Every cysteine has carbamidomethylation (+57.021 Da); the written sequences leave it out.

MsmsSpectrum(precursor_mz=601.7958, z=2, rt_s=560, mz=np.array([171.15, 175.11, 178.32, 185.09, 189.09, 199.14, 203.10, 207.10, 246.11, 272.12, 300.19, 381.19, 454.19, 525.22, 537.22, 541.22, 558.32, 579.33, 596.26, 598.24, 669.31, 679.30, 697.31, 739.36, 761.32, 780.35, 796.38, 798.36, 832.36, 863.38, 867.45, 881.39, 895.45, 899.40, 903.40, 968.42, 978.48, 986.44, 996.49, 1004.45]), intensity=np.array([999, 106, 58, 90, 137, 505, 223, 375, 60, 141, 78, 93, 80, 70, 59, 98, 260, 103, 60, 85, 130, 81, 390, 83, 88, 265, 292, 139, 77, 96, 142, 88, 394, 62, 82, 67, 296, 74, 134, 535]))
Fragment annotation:
207.10  y2 +TS
761.32  y7
832.36  y8 +A
903.40  y9 +A
1004.45  y10 +T
199.14  b2 +VV
300.19  b3 +T
579.33  b6 +AAH
739.36  b7 +C
796.38  b8 +G
895.45  b9 +V
996.49  b10 +T
189.09  y2-H2O
986.44  y10-H2O
978.48  b10-H2O
171.15  a2
867.45  a9
175.11  internal-TT-CO
185.09  internal-TT-H2O
203.10  internal-TT
381.19  internal-TAAH
454.19  internal-HCGV
Peptide call: VVTAAHCGVTTS 0.99
Mods: only the fixed ones | Formula: C49H83N15O18S | Theoretical neutral mass: 1201.5761 Da | Matched intensity: 69% | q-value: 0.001 | Specificity: one end was not made by the enzyme | Stretches of unproven order: T11-S12

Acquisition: Sample origin: Homo sapiens. Digested with chymotrypsin. Precursor fragmentation: HCD.